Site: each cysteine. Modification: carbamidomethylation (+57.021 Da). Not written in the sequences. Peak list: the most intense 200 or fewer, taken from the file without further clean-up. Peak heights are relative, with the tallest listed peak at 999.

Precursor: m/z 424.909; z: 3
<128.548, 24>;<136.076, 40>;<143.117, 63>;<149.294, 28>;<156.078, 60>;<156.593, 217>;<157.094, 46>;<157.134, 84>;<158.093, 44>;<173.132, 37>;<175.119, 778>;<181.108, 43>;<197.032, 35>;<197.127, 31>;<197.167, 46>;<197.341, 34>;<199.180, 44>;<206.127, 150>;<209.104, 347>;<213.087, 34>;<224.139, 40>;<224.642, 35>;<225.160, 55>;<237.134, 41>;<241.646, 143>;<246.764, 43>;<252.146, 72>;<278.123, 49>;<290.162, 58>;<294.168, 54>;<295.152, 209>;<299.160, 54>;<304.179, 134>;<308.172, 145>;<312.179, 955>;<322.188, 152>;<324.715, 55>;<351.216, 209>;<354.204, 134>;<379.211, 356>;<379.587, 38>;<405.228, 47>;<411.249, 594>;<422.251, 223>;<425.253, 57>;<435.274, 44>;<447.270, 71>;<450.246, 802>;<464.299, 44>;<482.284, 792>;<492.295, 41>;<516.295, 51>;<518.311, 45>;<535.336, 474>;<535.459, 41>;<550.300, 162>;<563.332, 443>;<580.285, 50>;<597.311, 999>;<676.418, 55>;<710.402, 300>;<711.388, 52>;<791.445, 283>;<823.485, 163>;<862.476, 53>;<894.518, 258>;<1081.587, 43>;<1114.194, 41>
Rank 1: AGLHALLDAVHR
Estimated confidence: 99%
Backbone bonds with an ion: 9 of 11
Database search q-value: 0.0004
Source protein: Fatty acid synthase (LOC113498344, A0A7E5W0P0)
Location: 461-472
Order not shown by the fragments: A1-L3
Labelled peaks: y1 = 175.12; y2 = 312.18; y2^2+ = 156.59; y3 = 411.25; y3^2+ = 206.13; y4 = 482.28; y4^2+ = 241.65; y5 = 597.31; y5^2+ = 299.16; y6 = 710.40; y7 = 823.49; y8 = 894.52; y9^2+ = 516.30; b4 = 379.21; b5 = 450.25; b6 = 563.33; b7 = 676.42; b8 = 791.45; b9 = 862.48; y1-NH3 = 158.09; y2-H2O = 294.17; y2-NH3 = 295.15; y5-NH3 = 580.29; b3-H2O = 224.14; a4 = 351.22; a5 = 422.25; a6 = 535.34; internal HA-CO = 181.11; internal HA = 209.10; internal VH = 237.13; internal GLH = 308.17; internal LHA = 322.19; internal LHAL = 435.27; y2^2+ isotope = 157.09

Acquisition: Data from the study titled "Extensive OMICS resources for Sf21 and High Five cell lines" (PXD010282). Organisms in this study: Spodoptera frugiperda and Trichoplusia ni. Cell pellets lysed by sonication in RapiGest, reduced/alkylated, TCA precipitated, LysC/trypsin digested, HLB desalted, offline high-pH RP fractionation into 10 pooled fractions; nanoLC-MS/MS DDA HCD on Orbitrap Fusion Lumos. The sample: strain: High Five; material: cells; extract: tryptic peptides, high pH reversed-phase prefractionated; method: MaxQuant Andromeda peak list, HCD FTMS. enzyme=trypsin. These are deconvoluted peaks, so an ion of higher charge, the precursor included, can appear at its 1+ m/z.